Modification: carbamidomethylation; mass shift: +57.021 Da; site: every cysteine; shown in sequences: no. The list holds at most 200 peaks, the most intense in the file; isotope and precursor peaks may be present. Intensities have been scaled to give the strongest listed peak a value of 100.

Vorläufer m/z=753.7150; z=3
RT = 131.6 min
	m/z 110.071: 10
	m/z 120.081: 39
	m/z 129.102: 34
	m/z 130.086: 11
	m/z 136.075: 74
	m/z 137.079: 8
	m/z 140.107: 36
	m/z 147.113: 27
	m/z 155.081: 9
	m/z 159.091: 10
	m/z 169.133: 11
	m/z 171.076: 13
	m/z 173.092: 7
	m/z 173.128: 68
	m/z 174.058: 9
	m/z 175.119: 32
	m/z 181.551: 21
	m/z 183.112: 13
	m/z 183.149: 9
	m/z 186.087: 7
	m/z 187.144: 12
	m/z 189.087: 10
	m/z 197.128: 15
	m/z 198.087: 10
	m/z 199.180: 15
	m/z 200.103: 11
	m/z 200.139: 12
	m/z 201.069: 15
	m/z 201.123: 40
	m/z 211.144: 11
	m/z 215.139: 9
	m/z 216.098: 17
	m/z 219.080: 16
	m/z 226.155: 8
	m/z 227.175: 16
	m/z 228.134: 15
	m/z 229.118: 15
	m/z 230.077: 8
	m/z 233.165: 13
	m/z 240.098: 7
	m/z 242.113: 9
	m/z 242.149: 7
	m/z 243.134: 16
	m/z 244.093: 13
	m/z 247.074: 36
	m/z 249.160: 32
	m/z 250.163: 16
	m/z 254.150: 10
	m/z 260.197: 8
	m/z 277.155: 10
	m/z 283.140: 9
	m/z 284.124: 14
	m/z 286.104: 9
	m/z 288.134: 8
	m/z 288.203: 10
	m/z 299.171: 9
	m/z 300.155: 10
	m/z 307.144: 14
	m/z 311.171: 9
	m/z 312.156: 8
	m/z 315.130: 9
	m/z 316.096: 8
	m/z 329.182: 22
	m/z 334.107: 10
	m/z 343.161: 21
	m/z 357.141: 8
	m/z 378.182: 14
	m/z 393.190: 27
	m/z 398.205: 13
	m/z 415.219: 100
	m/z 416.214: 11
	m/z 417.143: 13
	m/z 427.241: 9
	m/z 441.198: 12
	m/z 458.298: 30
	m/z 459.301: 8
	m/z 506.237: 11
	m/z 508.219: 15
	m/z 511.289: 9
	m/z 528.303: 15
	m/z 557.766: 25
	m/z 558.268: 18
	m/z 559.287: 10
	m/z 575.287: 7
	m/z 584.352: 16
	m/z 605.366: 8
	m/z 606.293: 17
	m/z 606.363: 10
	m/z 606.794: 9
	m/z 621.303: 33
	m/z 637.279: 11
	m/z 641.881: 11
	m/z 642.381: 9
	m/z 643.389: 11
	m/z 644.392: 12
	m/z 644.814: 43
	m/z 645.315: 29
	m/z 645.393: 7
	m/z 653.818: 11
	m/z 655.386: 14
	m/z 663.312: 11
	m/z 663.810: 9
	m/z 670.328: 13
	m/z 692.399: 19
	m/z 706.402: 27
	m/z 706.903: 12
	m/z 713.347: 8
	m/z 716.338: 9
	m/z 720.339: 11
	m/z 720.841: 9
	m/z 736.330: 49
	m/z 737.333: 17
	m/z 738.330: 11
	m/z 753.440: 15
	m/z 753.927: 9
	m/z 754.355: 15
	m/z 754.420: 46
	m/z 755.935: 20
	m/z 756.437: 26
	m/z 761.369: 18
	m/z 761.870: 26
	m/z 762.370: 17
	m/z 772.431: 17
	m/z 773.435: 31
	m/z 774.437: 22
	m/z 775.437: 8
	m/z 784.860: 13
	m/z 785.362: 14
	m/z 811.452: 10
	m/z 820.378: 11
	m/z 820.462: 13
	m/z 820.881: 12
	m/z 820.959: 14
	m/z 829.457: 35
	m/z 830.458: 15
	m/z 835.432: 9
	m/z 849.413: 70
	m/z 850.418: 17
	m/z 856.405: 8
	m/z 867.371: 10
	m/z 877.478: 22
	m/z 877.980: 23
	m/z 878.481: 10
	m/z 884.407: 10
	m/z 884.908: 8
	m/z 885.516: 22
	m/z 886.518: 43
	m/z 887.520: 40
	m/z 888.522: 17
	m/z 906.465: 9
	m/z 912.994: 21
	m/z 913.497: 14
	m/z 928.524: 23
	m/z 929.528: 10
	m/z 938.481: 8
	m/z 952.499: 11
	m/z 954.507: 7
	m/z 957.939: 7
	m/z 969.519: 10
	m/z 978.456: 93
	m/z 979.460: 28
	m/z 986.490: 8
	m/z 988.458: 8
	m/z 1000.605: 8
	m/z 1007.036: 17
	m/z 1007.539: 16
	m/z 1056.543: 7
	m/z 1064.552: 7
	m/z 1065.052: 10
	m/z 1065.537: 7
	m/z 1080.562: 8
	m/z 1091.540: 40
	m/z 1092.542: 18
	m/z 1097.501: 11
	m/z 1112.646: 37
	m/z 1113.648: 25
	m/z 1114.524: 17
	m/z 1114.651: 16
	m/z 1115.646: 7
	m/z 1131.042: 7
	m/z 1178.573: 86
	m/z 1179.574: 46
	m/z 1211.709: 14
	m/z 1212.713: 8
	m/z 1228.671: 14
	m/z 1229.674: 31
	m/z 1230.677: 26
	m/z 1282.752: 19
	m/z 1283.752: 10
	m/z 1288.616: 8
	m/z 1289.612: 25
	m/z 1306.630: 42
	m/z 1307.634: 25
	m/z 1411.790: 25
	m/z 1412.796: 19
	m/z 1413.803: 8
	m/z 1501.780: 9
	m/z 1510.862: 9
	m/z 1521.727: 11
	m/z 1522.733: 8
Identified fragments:
147.113	y1 +K
260.197	y2 +L
458.298	y4 +PT
605.366	y5 +F
692.399	y6 +S
829.457	y7 +H
928.524	y8 +V
1112.646	y9 +K(+56.03)
1211.709	y10 +V
606.363	y10^2
1282.752	y11 +A
641.881	y11^2
1411.790	y12 +E
706.402	y12^2
1510.862	y13 +V
755.935	y13^2
820.462	y14^2 +E
877.478	y15^2 +N
912.994	y16^2 +A
1007.036	y18^2 +ST
1064.552	y19^2 +D
247.074	b2 +MD
334.107	b3 +S
129.102	y1-H2O
130.086	y1-NH3
811.452	y7-H2O
954.507	y17-H2O^2
316.096	b3-H2O
417.143	b4-H2O
219.080	a2
300.155	internal-VEA
315.130	internal-ANE
343.161	internal-NEV
110.071	immonium H
120.081	immonium F
459.301	y4 13C
642.381	y11^2 13C
706.903	y12^2 13C
756.437	y13^2 13C
820.959	y14^2 13C
830.458	y7 13C
877.980	y15^2 13C
878.481	y15^2 13C2
913.497	y16^2 13C
929.528	y8 13C
1007.539	y18^2 13C
1065.052	y19^2 13C
1113.648	y9 13C
1114.651	y9 13C2
1115.646	y9 13C3
1212.713	y10 13C
1283.752	y11 13C
1412.796	y12 13C
1413.803	y12 13C2
Ranked matches: {"MDSTANEVEAVK(+56.03)VHSFPTLK": "fairly confident, 90%"}
Theoretical neutral mass: 2258.1253 Da; Precursor error: -0.9 ppm; Bonds covered: 18 of 19; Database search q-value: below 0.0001; Order taken from the database: P17-T18

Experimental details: The study covers Escherichia coli and Homo sapiens. The digest was prepared with trypsin. The instrument in this experiment was Orbitrap Eclipse; ions were fragmented by HCD.